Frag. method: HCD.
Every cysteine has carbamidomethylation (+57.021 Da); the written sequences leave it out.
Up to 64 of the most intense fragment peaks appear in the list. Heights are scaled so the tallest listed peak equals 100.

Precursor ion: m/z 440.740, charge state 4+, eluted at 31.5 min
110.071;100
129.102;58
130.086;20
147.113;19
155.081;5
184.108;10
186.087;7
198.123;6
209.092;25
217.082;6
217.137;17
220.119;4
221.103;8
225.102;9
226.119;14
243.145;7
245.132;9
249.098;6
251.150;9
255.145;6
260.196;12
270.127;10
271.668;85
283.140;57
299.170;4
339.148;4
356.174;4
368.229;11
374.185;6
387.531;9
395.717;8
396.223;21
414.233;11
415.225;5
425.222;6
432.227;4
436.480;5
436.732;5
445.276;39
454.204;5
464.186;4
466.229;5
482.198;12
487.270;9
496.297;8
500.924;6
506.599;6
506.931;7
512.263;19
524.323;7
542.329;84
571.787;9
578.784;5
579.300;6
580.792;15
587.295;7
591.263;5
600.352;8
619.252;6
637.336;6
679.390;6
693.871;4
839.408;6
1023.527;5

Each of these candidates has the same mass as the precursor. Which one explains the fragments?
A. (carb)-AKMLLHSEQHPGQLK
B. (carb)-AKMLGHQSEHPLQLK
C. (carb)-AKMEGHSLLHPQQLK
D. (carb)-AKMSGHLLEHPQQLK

Answer: A
b and y ions matched in the spectrum: 18 for A, 11 for B, 7 for C and 7 for D.

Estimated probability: 90%
Fragment matches:
m/z 110.071: Imm-H
m/z 129.102: y_1-H2O
m/z 130.086: y_1-NH3
m/z 147.113: y_1
m/z 155.081: int PG
m/z 186.087: int GQ
m/z 217.082: int SE
m/z 217.137: int ML-CO
m/z 226.119: b_2-NH3
m/z 243.145: b_2
m/z 245.132: int ML
m/z 251.150: int LH
m/z 260.196: y_2
m/z 271.668: y_5^2
m/z 283.140: int PGQ
m/z 299.170: int GQL
m/z 356.174: b_3-H2O
m/z 374.185: b_3
m/z 387.531: y_10^3
m/z 395.717: y_7-NH3^2
m/z 396.223: int PGQL
m/z 425.222: y_11^3
m/z 436.480: parent-NH3^4
m/z 436.732: parent-NH3^4 13C
m/z 445.276: y_4
m/z 482.198: int HSEQ
m/z 487.270: b_4
m/z 506.599: y_13^3
m/z 506.931: y_13^3 13C
m/z 512.263: y_9^2
m/z 542.329: y_5
m/z 571.787: y_10-H2O^2
m/z 580.792: y_10^2
m/z 600.352: b_5
m/z 637.336: y_11^2
m/z 679.390: y_6
m/z 693.871: y_12^2
m/z 1023.527: y_9